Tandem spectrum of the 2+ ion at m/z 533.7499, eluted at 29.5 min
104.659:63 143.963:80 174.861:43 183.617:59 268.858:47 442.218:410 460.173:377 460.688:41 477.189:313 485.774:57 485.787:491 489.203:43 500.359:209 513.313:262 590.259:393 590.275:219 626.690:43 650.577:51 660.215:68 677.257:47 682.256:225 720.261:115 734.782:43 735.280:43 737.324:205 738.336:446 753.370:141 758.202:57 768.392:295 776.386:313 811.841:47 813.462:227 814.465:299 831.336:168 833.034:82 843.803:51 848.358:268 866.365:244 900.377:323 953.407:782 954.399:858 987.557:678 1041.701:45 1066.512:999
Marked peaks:
- 590.259: y4
- 737.324: y5 +F
- 866.365: y6 +E
- 953.407: y7 +S
- 848.358: y6-H2O
Rank 1: LSEFIY(+79.97)SK [0.95]; else LSEFIYS(+79.97)K [0.05]
The site of the modification is ambiguous.
Modified residues: phosphorylation on Y6
Monoisotopic mass: 1065.4784 Da
Precursor error: +6.4 ppm
Backbone bonds with an ion: 4 of 7
Species: Homo sapiens
Measured neutral mass: 1065.485 Da
Order taken from the database: I5-K8

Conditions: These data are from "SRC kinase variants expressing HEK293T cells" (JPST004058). Sample from Homo sapiens. Peptides were produced with trypsin as the protease.